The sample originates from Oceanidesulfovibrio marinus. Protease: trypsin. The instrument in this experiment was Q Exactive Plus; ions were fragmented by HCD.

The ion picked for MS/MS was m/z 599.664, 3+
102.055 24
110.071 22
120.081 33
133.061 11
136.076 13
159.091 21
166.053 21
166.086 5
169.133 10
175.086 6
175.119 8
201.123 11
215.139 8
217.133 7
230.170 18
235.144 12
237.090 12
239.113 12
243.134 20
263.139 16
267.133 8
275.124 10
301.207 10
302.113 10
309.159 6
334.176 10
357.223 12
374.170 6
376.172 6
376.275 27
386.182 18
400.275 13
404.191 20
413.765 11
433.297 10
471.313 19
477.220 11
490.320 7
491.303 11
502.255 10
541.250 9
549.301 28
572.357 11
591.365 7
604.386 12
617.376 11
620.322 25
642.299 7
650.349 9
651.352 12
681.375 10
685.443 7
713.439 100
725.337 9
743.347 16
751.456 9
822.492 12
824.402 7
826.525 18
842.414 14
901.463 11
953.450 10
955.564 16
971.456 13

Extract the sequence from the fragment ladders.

Precursor neutral mass is 1795.970 Da (m/z 599.664, charge state 3+).

y ladder (C-terminus first), start = water + proton (19.018):
y1 166.086: +147.068 = F
y2 267.133: +101.047 = T
y3 404.191: +137.058 = H
y4 541.250: +137.059 = H
y5 642.299: +101.049 = T
y6 743.347: +101.048 = T
y7 842.414: +99.067 = V
y8 971.456: +129.042 = E
From the final y ion to the full peptide (MH+): 825.52 = a gap, not read here

Take a proton (1.007) as the start and read the b series from the N-terminus:
b1 301.207: +300.200 = A with the terminal +229.16
b2 400.275: +99.068 = V
b3 471.313: +71.038 = A
b5 713.439: +242.126 = tentatively E + L/I, order unknown
b6 826.525: +113.086 = L/I
b7 955.564: +129.039 = E

These singly charged ions give only part of the sequence: [TMT6plex]-AVA[gap 242.126]LEVTTHHTF. L stands for leucine or isoleucine, which have the same mass.

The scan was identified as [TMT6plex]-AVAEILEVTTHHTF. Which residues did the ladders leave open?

EI accounts for the 242.126 gap (calc. 242.127).
Peptide mass: 1795.967 Da (calculated).

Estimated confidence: very strong
Ions assigned: 102.055 [immonium E]; 110.071 [immonium H]; 120.081 [immonium F]; 166.086 [y1]; 201.123 [int. VT]; 215.139 [int. EI-28]; 230.170 [cleaved tag]; 239.113 [int. TH]; 243.134 [int. EI]; 267.133 [y2]; 275.124 [int. HH]; 301.207 [b1]; 376.172 [int. THH]; 386.182 [y3-18]; 400.275 [b2]; 404.191 [y3]; 471.313 [b3]; 477.220 [int. TTHH]; 541.250 [y4]; 642.299 [y5]; 685.443 [a5]; 713.439 [b5]; 725.337 [y6-18]; 743.347 [y6]; 824.402 [y7-18]; 826.525 [b6]; 842.414 [y7]; 953.450 [y8-18]; 955.564 [b7]; 971.456 [y8]